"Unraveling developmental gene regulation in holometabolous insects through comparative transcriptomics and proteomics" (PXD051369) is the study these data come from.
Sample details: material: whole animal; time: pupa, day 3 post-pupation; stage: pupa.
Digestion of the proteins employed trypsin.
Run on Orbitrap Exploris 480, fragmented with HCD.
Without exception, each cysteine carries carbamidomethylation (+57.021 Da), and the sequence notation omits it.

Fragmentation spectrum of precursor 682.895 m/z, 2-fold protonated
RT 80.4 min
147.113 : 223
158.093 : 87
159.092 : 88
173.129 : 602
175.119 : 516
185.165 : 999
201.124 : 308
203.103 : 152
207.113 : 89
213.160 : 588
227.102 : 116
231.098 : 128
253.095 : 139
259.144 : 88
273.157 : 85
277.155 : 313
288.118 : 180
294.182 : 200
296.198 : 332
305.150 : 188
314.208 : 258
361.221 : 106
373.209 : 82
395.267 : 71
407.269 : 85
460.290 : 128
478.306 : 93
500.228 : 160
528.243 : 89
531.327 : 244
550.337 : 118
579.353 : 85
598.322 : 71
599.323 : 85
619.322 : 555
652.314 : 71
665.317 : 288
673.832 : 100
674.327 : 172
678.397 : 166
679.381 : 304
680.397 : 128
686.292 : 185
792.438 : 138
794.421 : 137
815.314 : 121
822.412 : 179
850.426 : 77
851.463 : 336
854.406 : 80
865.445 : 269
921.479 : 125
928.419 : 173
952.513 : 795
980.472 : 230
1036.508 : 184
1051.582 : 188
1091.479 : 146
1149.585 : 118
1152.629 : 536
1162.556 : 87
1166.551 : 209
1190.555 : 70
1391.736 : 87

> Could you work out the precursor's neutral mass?
By the relation M = (m/z − 1.00728) × 2, M is 1363.775 Da.

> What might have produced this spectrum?
IVTVTGNTTAIFK
Conf.: 99%
Competing matches: none close

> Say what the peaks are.
y1: 147.113
a2: 185.165
b2: 213.160
y2-NH3: 277.155
y2: 294.182
b3-H2O: 296.198
b3: 314.208
b4-H2O: 395.267
y3: 407.269
y4-H2O: 460.290
y4: 478.306
y5: 579.353
y6: 680.397
y8: 851.463
y9: 952.513
y10: 1051.582
y11: 1152.629

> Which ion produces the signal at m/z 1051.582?
m/z 1051.582: y10, the last 10 residues (VTGNTTAIFK), charge 1+.

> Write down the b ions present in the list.
b2 and b3.